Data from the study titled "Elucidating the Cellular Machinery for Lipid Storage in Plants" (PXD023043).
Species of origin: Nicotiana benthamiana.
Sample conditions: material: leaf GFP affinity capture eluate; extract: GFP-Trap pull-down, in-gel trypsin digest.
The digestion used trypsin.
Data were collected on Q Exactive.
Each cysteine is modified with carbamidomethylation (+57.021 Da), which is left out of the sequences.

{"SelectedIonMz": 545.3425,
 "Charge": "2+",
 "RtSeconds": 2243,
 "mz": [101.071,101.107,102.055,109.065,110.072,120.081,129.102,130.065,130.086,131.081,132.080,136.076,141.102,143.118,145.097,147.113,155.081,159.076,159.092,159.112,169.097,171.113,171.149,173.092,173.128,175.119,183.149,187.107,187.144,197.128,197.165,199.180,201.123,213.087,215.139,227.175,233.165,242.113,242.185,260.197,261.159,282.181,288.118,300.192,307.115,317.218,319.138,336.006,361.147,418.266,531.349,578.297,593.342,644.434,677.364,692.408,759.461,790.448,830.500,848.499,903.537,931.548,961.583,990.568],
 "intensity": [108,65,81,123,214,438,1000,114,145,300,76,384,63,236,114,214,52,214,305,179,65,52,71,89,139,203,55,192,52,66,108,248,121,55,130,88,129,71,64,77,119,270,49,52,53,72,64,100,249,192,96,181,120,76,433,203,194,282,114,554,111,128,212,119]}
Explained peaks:
mz,ion
175.119,y1
593.342,y5
692.408,y6
848.499,y8
961.583,y9
242.185,b2
282.181,b3-NH3
101.107,a1
120.081,imm. F
Top hit: KIGVVGLFTR - almost certain, 99%
Elemental formula: C51H88N14O12; Theoretical neutral mass: 1088.6706 Da; Mass error: -0.2 ppm; Intensity explained: 20%; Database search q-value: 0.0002; Neutral mass: 1088.670 Da; Stretches of unproven order: G3-V4, G6-T9